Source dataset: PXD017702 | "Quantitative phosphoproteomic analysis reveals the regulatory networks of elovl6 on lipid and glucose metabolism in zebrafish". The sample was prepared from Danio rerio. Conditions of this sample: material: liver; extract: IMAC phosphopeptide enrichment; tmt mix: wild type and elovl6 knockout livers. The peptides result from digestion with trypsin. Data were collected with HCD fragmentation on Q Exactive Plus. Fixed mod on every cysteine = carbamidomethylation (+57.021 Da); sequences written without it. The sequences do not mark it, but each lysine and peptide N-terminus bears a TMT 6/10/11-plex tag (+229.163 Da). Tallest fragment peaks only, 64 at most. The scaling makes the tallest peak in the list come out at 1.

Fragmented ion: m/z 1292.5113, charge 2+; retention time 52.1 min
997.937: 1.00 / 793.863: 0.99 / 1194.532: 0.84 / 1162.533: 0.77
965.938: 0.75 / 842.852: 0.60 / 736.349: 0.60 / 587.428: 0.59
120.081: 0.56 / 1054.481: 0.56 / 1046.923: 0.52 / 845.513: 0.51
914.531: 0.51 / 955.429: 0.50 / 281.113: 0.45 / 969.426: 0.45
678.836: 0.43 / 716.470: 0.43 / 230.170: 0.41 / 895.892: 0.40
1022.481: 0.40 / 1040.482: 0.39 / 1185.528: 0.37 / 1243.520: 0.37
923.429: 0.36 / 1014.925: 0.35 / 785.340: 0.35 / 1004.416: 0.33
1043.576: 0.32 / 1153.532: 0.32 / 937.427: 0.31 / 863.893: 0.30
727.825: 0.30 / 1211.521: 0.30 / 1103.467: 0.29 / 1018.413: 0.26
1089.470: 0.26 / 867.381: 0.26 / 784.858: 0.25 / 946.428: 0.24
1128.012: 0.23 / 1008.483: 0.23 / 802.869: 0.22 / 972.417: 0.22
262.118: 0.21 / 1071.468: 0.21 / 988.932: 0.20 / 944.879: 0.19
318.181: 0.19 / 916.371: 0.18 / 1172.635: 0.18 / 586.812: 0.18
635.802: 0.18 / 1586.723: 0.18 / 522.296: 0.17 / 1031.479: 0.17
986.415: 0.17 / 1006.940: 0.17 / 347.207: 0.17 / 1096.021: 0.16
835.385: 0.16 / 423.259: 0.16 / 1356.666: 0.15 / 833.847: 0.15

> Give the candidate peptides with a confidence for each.
KEES(ph)EES(ph)DDDM(ox)GFGLFD
Conf.: confident
Alternatives: none in contention

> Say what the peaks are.
120.081 [imm F] | 230.170 [tag ion] | 262.118 [int(GFG)] | 281.113 [y(2)] | 318.181 [int(FGL)] | 587.428 [b(1)] | 716.470 [b(2)] | 727.825 [b(8)-H3PO4++] | 785.340 [b(9)-H3PO4++] | 842.852 [b(10)-H3PO4++] | 845.513 [b(3)] | 914.531 [b(4)-H3PO4] | 916.371 [b(11)-H3PO4++] | 944.879 [b(12)-H3PO4++] | 1018.413 [b(13)-H3PO4++] | 1043.576 [b(5)-H3PO4] | 1046.923 [b(14)-H3PO4++] | 1103.467 [b(15)-H3PO4++] | 1172.635 [b(6)-H3PO4] | 1243.520 [precursor-H3PO4++]

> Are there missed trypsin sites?
1, located after K1.